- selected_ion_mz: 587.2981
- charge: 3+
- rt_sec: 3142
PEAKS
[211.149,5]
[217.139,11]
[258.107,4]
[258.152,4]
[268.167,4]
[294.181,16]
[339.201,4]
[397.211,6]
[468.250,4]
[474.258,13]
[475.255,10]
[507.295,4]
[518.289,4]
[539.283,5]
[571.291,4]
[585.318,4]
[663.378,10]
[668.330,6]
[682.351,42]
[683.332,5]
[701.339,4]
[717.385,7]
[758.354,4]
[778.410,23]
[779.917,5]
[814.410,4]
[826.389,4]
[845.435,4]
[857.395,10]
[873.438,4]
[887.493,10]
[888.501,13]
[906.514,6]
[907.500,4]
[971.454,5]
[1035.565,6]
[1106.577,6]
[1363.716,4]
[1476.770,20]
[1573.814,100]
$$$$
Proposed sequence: ADPLGAEAEKDGVNVFK [confident]
Chemical formula: C77H122N20O27
Monoisotopic mass: 1758.8788 Da
Bonds covered: 10 of 16
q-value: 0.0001
Residues whose order the peaks leave open: A1-D2, G5-E7, G12-V13, N14-V15, F16-K17
Labelled peaks: 258.107 GAE internal, 268.167 PLG internal, 294.181 y2, 339.201 PLGA internal, 397.211 b4, 507.295 y4, 539.283 PLGAEA internal, 663.378 y6, 682.351 y13^2, 778.410 y7, 888.501 y8-H2O, 906.514 y8, 1035.565 y9, 1106.577 y10, 1476.770 y14, 1573.814 y15

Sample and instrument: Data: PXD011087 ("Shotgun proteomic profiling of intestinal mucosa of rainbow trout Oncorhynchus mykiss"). Sample: Oncorhynchus mykiss. Experimental condition: material: posterior intestinal mucosa; treatment: mock exposure (sterile tryptic soya broth); time: 3 days post exposure; extract: FASP tryptic digest. Proteolytic enzyme: trypsin. The mass spectrometer was TripleTOF 5600.